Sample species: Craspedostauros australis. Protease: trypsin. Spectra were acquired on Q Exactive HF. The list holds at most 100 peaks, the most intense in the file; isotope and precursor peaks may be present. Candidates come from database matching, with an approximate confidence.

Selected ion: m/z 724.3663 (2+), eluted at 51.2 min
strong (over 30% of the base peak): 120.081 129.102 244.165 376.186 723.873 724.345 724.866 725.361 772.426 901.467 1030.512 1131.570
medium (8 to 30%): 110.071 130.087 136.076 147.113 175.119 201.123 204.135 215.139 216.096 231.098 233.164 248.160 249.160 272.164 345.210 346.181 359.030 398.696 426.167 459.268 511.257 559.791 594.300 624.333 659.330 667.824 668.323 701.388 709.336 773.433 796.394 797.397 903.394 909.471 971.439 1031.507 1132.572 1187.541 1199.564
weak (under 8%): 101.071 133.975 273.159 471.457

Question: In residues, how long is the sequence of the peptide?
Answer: Residue count: 12.

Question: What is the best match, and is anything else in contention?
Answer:
- LFDYLHDAQTPK | 0.99

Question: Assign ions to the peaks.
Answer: 101.071 = imm(Q) | 110.071 = imm(H) | 120.081 = imm(F) | 129.102 = y1-H2O | 130.087 = y1-NH3 | 136.076 = imm(Y) | 147.113 = y1 | 233.164 = a2 | 244.165 = y2 | 345.210 = y3 | 376.186 = b3 | 398.696 = y7^2 | 426.167 = internal FDY | 594.300 = y10^2 | 659.330 = y6 | 667.824 = y11^2 | 668.323 = y11^2 13C | 796.394 = y7 | 797.397 = y7 13C | 909.471 = y8 | 1187.541 = b10-NH3